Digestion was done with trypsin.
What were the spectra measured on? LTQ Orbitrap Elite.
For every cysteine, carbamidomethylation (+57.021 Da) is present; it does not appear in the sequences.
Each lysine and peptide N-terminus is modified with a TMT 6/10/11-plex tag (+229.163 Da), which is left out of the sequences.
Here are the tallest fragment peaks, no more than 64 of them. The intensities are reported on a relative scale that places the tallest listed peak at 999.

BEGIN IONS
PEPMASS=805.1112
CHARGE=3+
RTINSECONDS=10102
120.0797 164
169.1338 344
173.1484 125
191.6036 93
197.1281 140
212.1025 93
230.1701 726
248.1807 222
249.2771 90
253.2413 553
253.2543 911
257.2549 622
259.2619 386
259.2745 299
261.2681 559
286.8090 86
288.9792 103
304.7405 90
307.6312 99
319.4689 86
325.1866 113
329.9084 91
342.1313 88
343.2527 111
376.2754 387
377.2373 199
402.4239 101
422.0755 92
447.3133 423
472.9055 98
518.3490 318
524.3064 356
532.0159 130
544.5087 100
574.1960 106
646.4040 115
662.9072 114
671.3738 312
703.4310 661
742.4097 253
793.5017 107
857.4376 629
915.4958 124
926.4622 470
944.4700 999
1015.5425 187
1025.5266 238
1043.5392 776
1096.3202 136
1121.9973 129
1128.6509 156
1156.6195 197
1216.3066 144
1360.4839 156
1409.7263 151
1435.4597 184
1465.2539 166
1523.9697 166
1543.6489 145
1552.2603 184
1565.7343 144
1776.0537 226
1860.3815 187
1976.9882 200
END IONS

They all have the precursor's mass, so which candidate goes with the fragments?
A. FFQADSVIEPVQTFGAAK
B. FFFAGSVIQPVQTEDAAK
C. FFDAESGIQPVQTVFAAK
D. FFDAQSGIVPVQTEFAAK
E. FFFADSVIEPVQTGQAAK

E

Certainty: near certain
Matched peaks: 376.2754 is y1, 447.3133 is y2, 518.3490 is y3, 646.4040 is y4, 703.4310 is y5, 1128.6509 is y9, 377.2373 is b1, 524.3064 is b2, 671.3738 is b3, 742.4097 is b4, 857.4376 is b5, 944.4700 is b6, 1043.5392 is b7, 1156.6195 is b8, 926.4622 is b6-H2O, 1025.5266 is b7-H2O, 1015.5425 is a7, 169.1338 is PV-CO internal, 197.1281 is PV internal, 325.1866 is PVQ internal, 120.0797 is imm. F, 230.1701 is tag ion